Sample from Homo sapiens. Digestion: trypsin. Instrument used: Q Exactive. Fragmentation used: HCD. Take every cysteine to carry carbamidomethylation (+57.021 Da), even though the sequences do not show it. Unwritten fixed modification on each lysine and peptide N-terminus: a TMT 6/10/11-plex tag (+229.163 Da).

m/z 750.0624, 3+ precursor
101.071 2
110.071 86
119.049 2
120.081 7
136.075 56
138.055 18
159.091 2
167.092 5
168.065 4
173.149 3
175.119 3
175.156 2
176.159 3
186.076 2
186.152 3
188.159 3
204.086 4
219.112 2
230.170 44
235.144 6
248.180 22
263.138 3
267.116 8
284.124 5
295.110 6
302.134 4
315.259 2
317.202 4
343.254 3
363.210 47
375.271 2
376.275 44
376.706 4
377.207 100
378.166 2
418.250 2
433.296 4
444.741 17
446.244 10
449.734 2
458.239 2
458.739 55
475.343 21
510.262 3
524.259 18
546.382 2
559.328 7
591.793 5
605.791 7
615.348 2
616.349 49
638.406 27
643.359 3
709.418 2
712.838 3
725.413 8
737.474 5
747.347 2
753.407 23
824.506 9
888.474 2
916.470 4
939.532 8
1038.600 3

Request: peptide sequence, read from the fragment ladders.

The precursor is at m/z 750.0624, its charge is 3+, and its neutral mass is 2247.165 Da.

y ladder (C-terminus first), start = water + proton (19.018):
y1 376.275: +357.257 = K(+229.16)
y2 475.343: +99.068 = V
y3 638.406: +163.063 = Y
y4 737.474: +99.068 = V
y5 824.506: +87.032 = S
y6 939.532: +115.026 = D
y7 1038.600: +99.068 = V
Step from the last y ion to MH+: 1209.57 = residues not identified by this step

b ladder (N-terminus first), start = proton (1.007):
b1 317.202: +316.195 = S with the terminal +229.16
b2 446.244: +129.042 = E
b3 559.328: +113.084 = L/I
b4 616.349: +57.021 = G
b5 753.407: +137.058 = H
b6 916.470: +163.063 = Y

Between the cleavages of b 916.470 and y 1038.600, by the precursor mass: 294.11 = a gap that may be F + M(+15.99), or M + Y (this step gives no order)

Partial sequence: SELGHY[294.11]VDSVYVK. L stands for leucine or isoleucine, which have the same mass.

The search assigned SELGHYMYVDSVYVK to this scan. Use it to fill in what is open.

The gap of 294.11 is MY, calculated 294.104.
Calculated mass 2247.165 Da; observed 2247.165 Da.

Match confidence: secure
Fragment annotation: 376.275 y1; 475.343 y2; 638.406 y3; 737.474 y4; 824.506 y5; 939.532 y6; 1038.600 y7; 317.202 b1; 446.244 b2; 559.328 b3; 616.349 b4; 753.407 b5; 377.207 b5^2+; 916.470 b6; 458.739 b6^2+; 524.259 b7^2+; 605.791 b8^2+; 712.838 b10^2+; 449.734 b6-H2O^2+; 747.347 b11-H2O^2+; 418.250 a2; 725.413 a5; 888.474 a6; 235.144 YV-CO internal; 263.138 YV internal; 267.116 YM-CO internal; 284.124 VDS-H2O internal; 295.110 YM internal; 302.134 VDS internal; 378.166 YVD internal; 110.071 immonium H; 136.075 immonium Y; 230.170 whole tag